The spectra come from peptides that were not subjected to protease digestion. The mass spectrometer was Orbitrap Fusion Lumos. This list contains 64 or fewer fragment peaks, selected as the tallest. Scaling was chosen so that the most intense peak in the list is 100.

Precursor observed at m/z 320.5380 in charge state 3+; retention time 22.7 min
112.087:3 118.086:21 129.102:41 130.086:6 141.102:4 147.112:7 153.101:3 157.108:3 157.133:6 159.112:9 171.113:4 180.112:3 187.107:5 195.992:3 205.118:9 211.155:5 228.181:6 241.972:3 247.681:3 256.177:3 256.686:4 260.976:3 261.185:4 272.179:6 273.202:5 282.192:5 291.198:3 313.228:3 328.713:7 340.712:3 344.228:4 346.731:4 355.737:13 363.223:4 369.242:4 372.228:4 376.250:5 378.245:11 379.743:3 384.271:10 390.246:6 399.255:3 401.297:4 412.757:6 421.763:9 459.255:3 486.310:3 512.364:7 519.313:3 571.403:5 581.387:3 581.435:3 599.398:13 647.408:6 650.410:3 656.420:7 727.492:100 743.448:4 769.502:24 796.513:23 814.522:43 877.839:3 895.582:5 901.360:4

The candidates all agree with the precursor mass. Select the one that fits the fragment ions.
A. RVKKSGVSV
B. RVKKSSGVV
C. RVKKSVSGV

A, peptide RVKKSGVSV. Counting the matched b and y ions gives 11 for A, 9 for B and 7 for C.

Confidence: 99%
Peak identities:
y_1 118.086
b_5 599.398
b_7^2 378.245
b_3 384.271
y_2 205.118
b_8^2 421.763
b_4 512.364
b_6^2 328.713
b_6 656.420
b_8-H2O^2 412.757
a_2 228.181
a_5 571.403
y_2-H2O 187.107
b_7-H2O^2 369.242
b_4^2 256.686
int. KKS 344.228
b_5-H2O 581.387
b_2 256.177
immonium R-NH3 112.087
b_5-H2O^2 291.198
b_4-H2O^2 247.681